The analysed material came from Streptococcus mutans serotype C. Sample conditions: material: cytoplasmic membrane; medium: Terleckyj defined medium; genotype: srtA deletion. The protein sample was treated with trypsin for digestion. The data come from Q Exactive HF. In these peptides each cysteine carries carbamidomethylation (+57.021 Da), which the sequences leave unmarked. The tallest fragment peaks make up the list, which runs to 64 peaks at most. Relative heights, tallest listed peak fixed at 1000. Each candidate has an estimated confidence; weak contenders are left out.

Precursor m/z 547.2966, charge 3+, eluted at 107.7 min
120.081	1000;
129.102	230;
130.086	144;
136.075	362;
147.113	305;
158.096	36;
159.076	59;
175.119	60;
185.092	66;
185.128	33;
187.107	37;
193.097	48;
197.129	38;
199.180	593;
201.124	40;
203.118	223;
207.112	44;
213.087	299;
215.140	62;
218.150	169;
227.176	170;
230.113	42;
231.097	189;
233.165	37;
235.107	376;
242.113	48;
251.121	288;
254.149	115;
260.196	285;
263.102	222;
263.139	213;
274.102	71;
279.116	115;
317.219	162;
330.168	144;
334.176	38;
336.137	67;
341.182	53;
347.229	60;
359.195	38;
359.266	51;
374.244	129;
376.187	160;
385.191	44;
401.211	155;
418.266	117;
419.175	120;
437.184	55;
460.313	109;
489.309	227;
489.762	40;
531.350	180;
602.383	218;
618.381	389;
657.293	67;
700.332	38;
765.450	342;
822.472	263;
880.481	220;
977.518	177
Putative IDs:
#1 LIFMGTPDFSATVLK, probability 99%
Modified residues: none; Chemical formula: C77H122N16O21S; Monoisotopic mass: 1638.8691 Da; Mass error: -0.7 ppm; Explained intensity: 60%; Protein: Methionyl-tRNA formyltransferase (fmt, Q8DVK4); Residues: 4-18
Labelled peaks: 120.08 -> imm. F | 129.10 -> y1-H2O | 130.09 -> y1-NH3 | 147.11 -> y1 | 159.08 -> GT internal | 185.09 -> PD-CO internal | 199.18 -> a2 | 201.12 -> TV internal | 207.11 -> FS-CO internal | 213.09 -> PD internal | 227.18 -> b2 | 235.11 -> FS internal | 251.12 -> FM-CO internal | 260.20 -> y2 | 263.10 -> DF internal | 279.12 -> FM internal | 336.14 -> FMG internal | 359.20 -> SATV internal | 359.27 -> y3 | 374.24 -> b3 | 437.18 -> FMGT internal | 460.31 -> y4 | 531.35 -> y5 | 618.38 -> y6 | 765.45 -> y7 | 880.48 -> y8